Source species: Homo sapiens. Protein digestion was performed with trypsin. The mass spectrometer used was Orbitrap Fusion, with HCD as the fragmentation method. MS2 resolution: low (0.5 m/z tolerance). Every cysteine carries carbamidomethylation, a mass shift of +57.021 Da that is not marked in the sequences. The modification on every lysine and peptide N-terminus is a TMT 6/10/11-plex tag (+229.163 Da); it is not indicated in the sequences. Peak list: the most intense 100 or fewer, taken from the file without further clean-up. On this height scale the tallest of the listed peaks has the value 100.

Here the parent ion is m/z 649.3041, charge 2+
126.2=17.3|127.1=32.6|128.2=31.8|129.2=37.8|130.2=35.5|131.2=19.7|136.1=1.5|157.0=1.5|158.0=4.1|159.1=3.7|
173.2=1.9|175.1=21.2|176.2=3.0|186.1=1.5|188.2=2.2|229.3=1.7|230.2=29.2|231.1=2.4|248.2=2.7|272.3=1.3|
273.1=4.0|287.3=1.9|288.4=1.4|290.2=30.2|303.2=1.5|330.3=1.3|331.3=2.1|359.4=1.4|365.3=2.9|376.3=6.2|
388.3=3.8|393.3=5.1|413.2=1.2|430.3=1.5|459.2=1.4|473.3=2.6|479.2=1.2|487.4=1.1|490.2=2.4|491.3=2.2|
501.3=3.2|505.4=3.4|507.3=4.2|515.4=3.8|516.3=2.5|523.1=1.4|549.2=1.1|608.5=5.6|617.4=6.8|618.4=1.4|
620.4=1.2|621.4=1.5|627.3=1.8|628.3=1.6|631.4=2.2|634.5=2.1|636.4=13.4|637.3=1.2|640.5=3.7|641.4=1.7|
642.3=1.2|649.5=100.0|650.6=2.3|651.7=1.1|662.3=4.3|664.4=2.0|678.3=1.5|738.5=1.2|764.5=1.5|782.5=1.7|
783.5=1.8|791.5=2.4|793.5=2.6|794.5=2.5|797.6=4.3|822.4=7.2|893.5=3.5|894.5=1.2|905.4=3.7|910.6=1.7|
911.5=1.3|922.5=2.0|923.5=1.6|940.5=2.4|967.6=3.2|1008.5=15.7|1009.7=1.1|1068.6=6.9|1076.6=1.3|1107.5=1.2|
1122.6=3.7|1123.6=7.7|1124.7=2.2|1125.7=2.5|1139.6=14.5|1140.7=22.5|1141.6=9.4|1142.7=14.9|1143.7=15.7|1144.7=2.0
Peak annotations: 175.1: y1 | 290.2: y2 | 662.3: y5 | 791.5: y6 | 905.4: y7 | 393.3: b1 | 507.3: b2 | 636.4: b3 | 822.4: b4 | 893.5: b5 | 1008.5: b6 | 1123.6: b7 | 272.3: y2-H2O | 273.1: y2-NH3 | 388.3: y3-NH3 | 459.2: y4-NH3 | 490.2: b2-NH3 | 365.3: a1 | 608.5: a3 | 640.5: precursor-H2O++ | 136.1: imm. Y | 637.3: b3 isotope | 894.5: b5 isotope | 1009.7: b6 isotope | 1124.7: b7 isotope
Possible sequences:
#1 YNEWADDR (99%)
PTMs: only the fixed ones
Elemental formula: C54[13C]4H81N14[15N]O19
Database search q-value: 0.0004
Protein: Pre-mRNA-splicing factor ATP-dependent RNA helicase PRP16 (DHX38, Q92620)
Position in protein: 274-281
Species: Homo sapiens
Measured neutral mass: 1296.594 Da